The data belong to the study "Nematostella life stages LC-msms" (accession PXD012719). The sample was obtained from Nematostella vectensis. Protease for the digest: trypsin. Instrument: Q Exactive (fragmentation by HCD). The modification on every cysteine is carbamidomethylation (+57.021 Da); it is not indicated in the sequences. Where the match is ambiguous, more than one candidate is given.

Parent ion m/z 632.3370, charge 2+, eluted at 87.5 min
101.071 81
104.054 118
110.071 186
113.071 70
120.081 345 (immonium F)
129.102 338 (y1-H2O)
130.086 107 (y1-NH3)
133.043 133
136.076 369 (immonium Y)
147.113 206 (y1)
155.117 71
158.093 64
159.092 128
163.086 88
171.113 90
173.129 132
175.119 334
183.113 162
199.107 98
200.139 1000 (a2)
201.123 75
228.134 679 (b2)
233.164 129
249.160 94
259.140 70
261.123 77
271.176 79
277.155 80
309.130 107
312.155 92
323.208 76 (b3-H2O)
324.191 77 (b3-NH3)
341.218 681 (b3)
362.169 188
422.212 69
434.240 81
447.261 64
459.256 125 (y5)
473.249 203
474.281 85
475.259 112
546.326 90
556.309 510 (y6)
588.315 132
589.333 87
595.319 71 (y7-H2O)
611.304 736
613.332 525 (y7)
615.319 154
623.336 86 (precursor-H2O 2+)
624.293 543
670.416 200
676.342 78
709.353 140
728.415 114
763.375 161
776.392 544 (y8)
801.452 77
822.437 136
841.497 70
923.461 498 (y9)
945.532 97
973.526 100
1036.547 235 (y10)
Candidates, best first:
#1 NLLFYGPPGTGK, 0.90
Calculated monoisotopic mass: 1262.6659 Da; Explained intensity: 51%; Observed mass: 1262.659 Da; Order not shown by the fragments: N1-L2, P8-G11